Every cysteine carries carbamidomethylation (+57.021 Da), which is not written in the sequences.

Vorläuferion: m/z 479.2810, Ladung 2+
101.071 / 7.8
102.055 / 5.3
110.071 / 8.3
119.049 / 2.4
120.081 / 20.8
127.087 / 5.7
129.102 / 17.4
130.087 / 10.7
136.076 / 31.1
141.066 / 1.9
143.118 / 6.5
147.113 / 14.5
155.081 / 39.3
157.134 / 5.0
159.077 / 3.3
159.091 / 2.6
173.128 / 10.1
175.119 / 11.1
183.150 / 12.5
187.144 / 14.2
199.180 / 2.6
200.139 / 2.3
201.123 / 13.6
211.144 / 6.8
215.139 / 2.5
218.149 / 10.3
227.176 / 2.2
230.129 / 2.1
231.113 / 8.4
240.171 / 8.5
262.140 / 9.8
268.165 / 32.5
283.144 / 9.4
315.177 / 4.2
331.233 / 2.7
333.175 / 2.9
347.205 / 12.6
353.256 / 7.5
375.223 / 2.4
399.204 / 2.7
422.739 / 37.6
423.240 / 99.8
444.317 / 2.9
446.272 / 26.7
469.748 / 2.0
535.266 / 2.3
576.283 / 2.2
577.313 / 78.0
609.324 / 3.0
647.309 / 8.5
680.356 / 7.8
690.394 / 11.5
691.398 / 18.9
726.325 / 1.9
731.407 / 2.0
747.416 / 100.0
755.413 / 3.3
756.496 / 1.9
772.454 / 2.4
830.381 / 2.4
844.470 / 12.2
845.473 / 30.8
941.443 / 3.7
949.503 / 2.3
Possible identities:
1. LPGIMVTAR [firm]
Mods: none
Peak annotations:
101.071 / 7.8 ?
102.055 / 5.3 ?
110.071 / 8.3 ?
119.049 / 2.4 ?
120.081 / 20.8 ?
127.087 / 5.7 internal PG-CO
129.102 / 17.4 ?
130.087 / 10.7 ?
136.076 / 31.1 ?
141.066 / 1.9 ?
143.118 / 6.5 ?
147.113 / 14.5 ?
155.081 / 39.3 internal PG
157.134 / 5.0 ?
159.077 / 3.3 ?
159.091 / 2.6 ?
173.128 / 10.1 internal VT-CO
175.119 / 11.1 y1
183.150 / 12.5 a2
187.144 / 14.2 ?
199.180 / 2.6 ?
200.139 / 2.3 ?
201.123 / 13.6 internal VT
211.144 / 6.8 b2
215.139 / 2.5 ?
218.149 / 10.3 ?
227.176 / 2.2 ?
230.129 / 2.1 ?
231.113 / 8.4 ?
240.171 / 8.5 a3
262.140 / 9.8 ?
268.165 / 32.5 b3
283.144 / 9.4 ?
315.177 / 4.2 ?
331.233 / 2.7 ?
333.175 / 2.9 ?
347.205 / 12.6 y3
353.256 / 7.5 ?
375.223 / 2.4 ?
399.204 / 2.7 internal PGIM
422.739 / 37.6 y8++
423.240 / 99.8 ?
444.317 / 2.9 ?
446.272 / 26.7 y4
469.748 / 2.0 ?
535.266 / 2.3 ?
576.283 / 2.2 ?
577.313 / 78.0 y5
609.324 / 3.0 ?
647.309 / 8.5 ?
680.356 / 7.8 ?
690.394 / 11.5 y6
691.398 / 18.9 ?
726.325 / 1.9 ?
731.407 / 2.0 ?
747.416 / 100.0 y7
755.413 / 3.3 ?
756.496 / 1.9 ?
772.454 / 2.4 ?
830.381 / 2.4 ?
844.470 / 12.2 y8
845.473 / 30.8 ?
941.443 / 3.7 ?
949.503 / 2.3 ?

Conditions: Sample from Drosophila melanogaster. Experimental condition: strain: w1118; material: sperm from seminal vesicles; time: 7 days old; medium: cornmeal medium. The protease here was trypsin. Source instrument: Q Exactive.